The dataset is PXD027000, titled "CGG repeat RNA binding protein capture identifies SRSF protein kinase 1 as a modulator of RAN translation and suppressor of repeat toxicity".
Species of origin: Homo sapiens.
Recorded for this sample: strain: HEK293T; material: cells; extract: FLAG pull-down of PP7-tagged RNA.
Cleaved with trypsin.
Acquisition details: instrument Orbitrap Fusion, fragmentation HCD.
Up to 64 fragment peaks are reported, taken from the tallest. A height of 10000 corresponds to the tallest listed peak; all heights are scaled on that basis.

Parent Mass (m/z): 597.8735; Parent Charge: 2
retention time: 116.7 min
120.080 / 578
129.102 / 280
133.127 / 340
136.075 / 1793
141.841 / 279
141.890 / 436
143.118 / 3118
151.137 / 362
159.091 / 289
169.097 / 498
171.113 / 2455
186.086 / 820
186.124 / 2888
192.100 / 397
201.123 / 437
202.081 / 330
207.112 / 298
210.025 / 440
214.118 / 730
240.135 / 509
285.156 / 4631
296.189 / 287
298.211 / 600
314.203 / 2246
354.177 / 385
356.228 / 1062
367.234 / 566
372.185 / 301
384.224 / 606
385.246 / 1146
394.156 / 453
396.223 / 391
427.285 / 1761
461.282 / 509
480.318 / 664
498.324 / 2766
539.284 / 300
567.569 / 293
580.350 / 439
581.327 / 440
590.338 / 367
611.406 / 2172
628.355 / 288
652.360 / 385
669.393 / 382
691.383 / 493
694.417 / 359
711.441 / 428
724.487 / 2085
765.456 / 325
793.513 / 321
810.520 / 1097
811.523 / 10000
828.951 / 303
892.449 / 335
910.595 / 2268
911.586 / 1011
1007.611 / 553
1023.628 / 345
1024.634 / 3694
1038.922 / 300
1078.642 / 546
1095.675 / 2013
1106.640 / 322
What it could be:
- VANVSLLALYK(+4) [0.99]
PTMs: a SILAC label on K11; Calculated monoisotopic mass: 1193.7322 Da; Mass error: +0.2 ppm; Explained intensity: 77%; Protein match: Small ribosomal subunit protein uS12 (RPS23, P62266); Position in protein: 125-135; Taxon: Homo sapiens; Precursor neutral mass: 1193.732 Da
Explained peaks: 151.14: y1 +K(+4), 314.20: y2 +Y, 427.29: y3 +L, 498.32: y4 +A, 611.41: y5 +L, 724.49: y6 +L, 811.52: y7 +S, 910.60: y8 +V, 1024.63: y9 +N, 1095.68: y10 +A, 171.11: b2 +VA, 285.16: b3 +N, 384.22: b4 +V, 133.13: y1-H2O, 296.19: y2-H2O, 793.51: y7-H2O, 1007.61: y9-NH3, 1078.64: y10-NH3, 143.12: a2, 356.23: a4, 186.09: int. AN, 186.12: int. NV-CO, 201.12: int. SL, 214.12: int. NV, 298.21: int. LLA, 372.19: int. ANVS, 385.25: int. SLLA, 136.08: Imm-Y